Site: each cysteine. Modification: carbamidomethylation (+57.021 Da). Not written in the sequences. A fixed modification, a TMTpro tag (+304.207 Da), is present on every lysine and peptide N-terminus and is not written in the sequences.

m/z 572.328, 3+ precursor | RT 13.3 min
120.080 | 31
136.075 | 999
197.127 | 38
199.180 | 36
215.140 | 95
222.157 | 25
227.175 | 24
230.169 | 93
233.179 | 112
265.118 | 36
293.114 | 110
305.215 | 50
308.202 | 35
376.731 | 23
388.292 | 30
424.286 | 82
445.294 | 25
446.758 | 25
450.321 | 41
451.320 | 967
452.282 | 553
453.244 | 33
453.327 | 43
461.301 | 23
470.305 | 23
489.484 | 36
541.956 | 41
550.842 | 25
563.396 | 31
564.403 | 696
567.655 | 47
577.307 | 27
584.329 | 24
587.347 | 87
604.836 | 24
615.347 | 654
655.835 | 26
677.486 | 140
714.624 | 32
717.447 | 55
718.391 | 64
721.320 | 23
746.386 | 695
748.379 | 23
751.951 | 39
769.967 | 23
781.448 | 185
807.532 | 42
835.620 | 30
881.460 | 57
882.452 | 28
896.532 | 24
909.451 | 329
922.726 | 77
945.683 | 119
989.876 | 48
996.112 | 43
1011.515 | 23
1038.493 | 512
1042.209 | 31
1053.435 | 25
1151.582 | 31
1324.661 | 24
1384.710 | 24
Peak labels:
- F immonium, 120.080
- Y immonium, 136.075
- internal IL-CO, 199.180
- internal IL, 227.175
- internal YE-CO, 265.118
- internal YE, 293.114
- intact tag, 305.215
- a1, 424.286
- y1, 451.320
- b1, 452.282
- y2, 564.403
- a2, 587.347
- b2, 615.347
- y3, 677.486
- a3, 718.391
- b3, 746.386
- a4, 881.460
- b4, 909.451
- b5, 1038.493
- b6, 1151.582
Putative IDs:
#1 FYMYEILK (low, 50%)
#2 FYMYELLK (low, 50%)
Leucine and isoleucine cannot be told apart here.
Precursor neutral mass: 1713.962 Da

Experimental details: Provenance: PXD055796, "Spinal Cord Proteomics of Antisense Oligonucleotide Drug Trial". The biological material was derived from Homo sapiens. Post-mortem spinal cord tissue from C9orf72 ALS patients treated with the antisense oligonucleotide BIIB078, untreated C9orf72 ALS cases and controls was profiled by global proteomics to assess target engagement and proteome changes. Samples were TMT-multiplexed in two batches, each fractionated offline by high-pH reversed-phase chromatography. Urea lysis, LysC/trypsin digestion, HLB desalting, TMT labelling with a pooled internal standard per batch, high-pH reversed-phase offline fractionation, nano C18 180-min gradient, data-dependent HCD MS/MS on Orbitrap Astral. Sample conditions: run type: fraction series; material: spinal cord tissue; extract: high-pH reversed-phase peptide fraction; fraction: 28. The enzyme used for digestion was trypsin. Recorded with HCD fragmentation (instrument: Orbitrap Astral).